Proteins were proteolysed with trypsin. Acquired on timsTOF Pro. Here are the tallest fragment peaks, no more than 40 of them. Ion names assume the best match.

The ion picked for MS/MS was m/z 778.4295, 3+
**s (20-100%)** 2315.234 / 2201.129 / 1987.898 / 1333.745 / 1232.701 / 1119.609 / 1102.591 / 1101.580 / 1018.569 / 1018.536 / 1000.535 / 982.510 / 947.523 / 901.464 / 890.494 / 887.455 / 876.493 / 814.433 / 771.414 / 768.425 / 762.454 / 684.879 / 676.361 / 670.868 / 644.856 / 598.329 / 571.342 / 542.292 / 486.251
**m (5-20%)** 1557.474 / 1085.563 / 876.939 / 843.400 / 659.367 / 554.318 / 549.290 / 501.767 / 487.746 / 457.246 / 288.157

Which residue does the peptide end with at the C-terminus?
Lysine (K)

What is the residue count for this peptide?
Its length is 21 residues.

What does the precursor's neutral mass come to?
2332.267 Da, i.e. (m/z − 1.00728) × 3.

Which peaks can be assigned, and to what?
- y6, 762.454
- y7 +N, 876.493
- y8 +A, 947.523
- y9 +A, 1018.569
- y10 +T, 1119.609
- y11 +L, 1232.701
- y12 +T, 1333.745
- b4, 486.251
- b7 +LSQ, 814.433
- b8 +S, 901.464
- b9 +V, 1000.535
- b10 +T, 1101.580
- y10-NH3, 1102.591
- b9-H2O, 982.510
- b10-H2O^2, 542.292
- b13-H2O^2, 684.879
- b20-NH3^2, 1085.563
- int SVT, 288.157

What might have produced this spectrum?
{"DKEILSQSVTLTAANNFQILK": "99%"}

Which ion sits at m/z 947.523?
Peak m/z 947.523 -> y8: the last 8 residues (ANNFQILK), charge 1+.

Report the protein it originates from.
Complement C3 (LOC109059061, A0A9R0B3H1, Cyprinus carpio), residues 66 to 86.

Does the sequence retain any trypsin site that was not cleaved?
1, after K2.